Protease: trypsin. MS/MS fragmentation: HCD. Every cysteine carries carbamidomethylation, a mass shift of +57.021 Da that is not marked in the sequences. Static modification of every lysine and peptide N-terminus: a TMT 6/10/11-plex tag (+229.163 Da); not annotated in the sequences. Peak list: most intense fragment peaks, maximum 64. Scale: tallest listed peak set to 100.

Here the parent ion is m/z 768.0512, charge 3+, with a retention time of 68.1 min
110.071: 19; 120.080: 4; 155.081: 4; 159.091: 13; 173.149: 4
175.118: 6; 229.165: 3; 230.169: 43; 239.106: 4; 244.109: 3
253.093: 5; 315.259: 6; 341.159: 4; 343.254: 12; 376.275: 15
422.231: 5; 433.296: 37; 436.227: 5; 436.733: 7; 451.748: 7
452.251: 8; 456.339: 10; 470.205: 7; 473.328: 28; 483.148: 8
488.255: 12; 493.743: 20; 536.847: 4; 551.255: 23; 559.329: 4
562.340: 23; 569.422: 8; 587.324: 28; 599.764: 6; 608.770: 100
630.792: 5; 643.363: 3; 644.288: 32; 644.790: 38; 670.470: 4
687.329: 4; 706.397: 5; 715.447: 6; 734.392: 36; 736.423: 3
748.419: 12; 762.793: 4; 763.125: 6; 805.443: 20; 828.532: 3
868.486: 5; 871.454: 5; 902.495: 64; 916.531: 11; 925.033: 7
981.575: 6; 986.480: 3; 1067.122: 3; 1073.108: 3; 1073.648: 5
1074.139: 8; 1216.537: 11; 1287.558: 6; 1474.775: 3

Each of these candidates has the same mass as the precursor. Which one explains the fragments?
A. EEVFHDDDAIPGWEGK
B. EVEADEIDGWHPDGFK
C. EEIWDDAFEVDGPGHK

Answer: A
Matches among the b and y ions: 19 for A, 2 for B and 2 for C.

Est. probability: 99%
Peak identities: b8++ (608.770); y6 (902.495); intact tag (230.169); b9++ M+1 (644.790); y2 (433.296); b4 (734.392); b9++ (644.288); b3 (587.324); b7++ (551.255); y3 (562.340); y5 (805.443); b6++ (493.743); imm. H (110.071); y1 (376.275); imm. W (159.091); b2 (488.255); y4 (748.419); b8 (1216.537); int HDDD (483.148); y6++ M+1 (452.251); int PGWE (470.205); y6++ (451.748); b8-H2O++ (599.764); b9 (1287.558); b5++ (436.227); b5 (871.454); int HD (253.093); a4 (706.397); imm. F (120.080); int PGW (341.159); int PG (155.081); a3 (559.329); b6 (986.480); int GW (244.109)